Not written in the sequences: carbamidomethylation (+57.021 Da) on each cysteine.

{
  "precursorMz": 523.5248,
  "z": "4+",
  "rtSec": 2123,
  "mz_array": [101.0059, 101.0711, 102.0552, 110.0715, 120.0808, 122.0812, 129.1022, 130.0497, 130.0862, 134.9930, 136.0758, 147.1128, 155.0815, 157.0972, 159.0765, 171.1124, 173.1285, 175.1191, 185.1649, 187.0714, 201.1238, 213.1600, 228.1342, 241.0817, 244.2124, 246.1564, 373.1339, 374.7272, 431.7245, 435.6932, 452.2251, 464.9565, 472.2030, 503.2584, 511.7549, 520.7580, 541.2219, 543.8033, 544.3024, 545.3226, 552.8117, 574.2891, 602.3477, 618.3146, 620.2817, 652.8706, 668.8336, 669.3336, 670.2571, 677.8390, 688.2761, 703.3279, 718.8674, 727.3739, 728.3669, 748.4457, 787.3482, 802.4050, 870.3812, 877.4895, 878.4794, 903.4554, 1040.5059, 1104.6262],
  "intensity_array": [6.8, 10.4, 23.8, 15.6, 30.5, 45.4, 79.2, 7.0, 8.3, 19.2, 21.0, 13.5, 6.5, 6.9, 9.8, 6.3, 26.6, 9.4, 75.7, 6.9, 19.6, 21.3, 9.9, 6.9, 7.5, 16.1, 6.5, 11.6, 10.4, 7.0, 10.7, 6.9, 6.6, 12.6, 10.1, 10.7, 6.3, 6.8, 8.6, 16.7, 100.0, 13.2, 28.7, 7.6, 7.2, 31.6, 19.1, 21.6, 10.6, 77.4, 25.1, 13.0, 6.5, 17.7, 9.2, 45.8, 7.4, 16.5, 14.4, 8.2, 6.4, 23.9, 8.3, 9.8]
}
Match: VGGEESEVTVGGLEPGRKYK, 0.90
Molecular formula: C90H147N25O32
Calculated mass: 2090.0644 Da
Mass error: +2.7 ppm
Share of listed intensity explained: 41%
Cleavages seen: 9 of 19
Source protein: Tenascin-X (TNXB, P22105)
Species: Homo sapiens
Residues the ladder does not order: V1-G2, G3-E5, S6-E7, G11-L13, P15-Y19
Labelled peaks: y10^2 (552.81), a2 (129.10), y6 (748.45), y12^2 (652.87), y11^2 (602.35), b7 (688.28), immonium E (102.06), immonium Y (136.08), b9-H2O (870.38), y1 (147.11), y6^2 (374.73), int(GGL) (228.13), y10 (1104.63), y10-NH3^2 (544.30), y1-NH3 (130.09), y7 (877.49), b8 (787.35), b2 (157.10), y10-H2O^2 (543.80), b5 (472.20), int(GGEE) (373.13), b6-H2O (541.22)
Probable second peptide in the scan: LVGSGLHTVEAAGEAR (3+, m/z 522.95): y1 (175.12), b2 (213.16), y2 (246.16), y5 (503.26), y8 (802.41), y9 (903.46), y10 (1040.51)

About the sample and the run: In terms of species, the sample is from Homo sapiens. The sample: run type: fraction series; material: ureter tissue; clinical group: healthy; extract: whole tissue protein extract, OFFGel isoelectric focusing prefractionation, tryptic digest; method: Q Exactive, 120 min reversed-phase gradient, DDA; fraction: OFFGel fraction 2. The digest was prepared with trypsin. Tandem mass spectra were obtained by HCD.